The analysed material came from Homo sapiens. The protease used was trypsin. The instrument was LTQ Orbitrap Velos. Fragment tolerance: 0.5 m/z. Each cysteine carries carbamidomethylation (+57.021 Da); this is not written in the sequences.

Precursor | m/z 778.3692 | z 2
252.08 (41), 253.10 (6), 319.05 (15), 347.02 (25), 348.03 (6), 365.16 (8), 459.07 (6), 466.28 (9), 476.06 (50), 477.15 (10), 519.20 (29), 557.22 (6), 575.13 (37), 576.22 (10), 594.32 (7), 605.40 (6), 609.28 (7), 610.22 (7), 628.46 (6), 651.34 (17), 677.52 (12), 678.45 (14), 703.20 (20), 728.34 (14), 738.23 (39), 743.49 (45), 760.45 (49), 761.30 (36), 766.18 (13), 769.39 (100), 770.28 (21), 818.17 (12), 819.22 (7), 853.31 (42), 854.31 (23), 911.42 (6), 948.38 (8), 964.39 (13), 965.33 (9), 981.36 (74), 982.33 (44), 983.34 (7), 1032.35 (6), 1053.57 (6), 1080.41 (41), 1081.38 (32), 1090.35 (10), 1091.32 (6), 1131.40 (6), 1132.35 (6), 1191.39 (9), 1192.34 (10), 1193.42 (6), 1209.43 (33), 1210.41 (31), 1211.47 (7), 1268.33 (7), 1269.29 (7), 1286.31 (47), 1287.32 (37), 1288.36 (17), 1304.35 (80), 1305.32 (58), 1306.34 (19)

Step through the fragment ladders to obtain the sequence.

The uncharged mass of the precursor at m/z 778.3692 (2+) is 1554.724 Da.

The y-ion series, read from the C-terminus, with a start of 19.018 (water plus a proton):
y(n) 252.08: +233.06 = an unresolved gap
y(n) 365.16: +113.08 = L/I
y(n) 466.28: +101.12 = T
y(n) 594.32: +128.04 = K/Q
y(n) 651.34: +57.02 = G
y(n) 738.23: +86.89 = S
y(n) 853.31: +115.08 = D
y(n) 981.36: +128.05 = K/Q
y(n) 1080.41: +99.05 = V
y(n) 1209.43: +129.02 = E
Last y ion to MH+: 346.30 = a gap that may be C(+57.02) + W (this step gives no order)

The b ladder begins at 1.007 (a proton) and is read from the N-terminus:
b2 347.02: +346.01 = a gap that may be C(+57.02) + W (this step gives no order)
b3 476.06: +129.04 = E
b4 575.13: +99.07 = V
b5 703.20: +128.07 = K/Q
b6 818.17: +114.97 = D
b(n) 1090.35: +272.18 = an unresolved gap
b(n) 1191.39: +101.04 = T
b(n) 1304.35: +112.96 = L/I
The last b ion falls 233.37 short of MH+ minus water, which corresponds to an unresolved gap

What the steps support is (346.01 Da)EV(K/Q)DSG(K/Q)TL(233.06 Da); they leave the rest open. Any L could be I.

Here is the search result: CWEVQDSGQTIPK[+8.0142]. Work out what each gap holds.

- C[+57.0215]W: calculated 346.110, observed 346.01
- PK[+8.0142]: calculated 233.162, observed 233.06
The peptide's calculated mass is 1554.723 Da.

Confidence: 99%
Peak assignments:
  252.08 y_2
  319.05 a_2
  347.02 b_2
  365.16 y_3
  459.07 b_3-NH3
  466.28 y_4
  476.06 b_3
  477.15 b_3 isotope
  557.22 b_4-H2O
  575.13 b_4
  594.32 y_5
  605.40 y_11 2+
  651.34 y_6
  703.20 b_5
  738.23 y_7
  769.39 prec-H2O 2+
  818.17 b_6
  819.22 b_6 isotope
  853.31 y_8
  854.31 y_8 isotope
  964.39 y_9-NH3
  965.33 y_9-NH3 isotope
  981.36 y_9
  982.33 y_9 isotope
  1080.41 y_10
  1081.38 y_10 isotope
  1090.35 b_9
  1091.32 b_9 isotope
  1191.39 b_10
  1209.43 y_11
  1210.41 y_11 isotope
  1304.35 b_11
  1305.32 b_11 isotope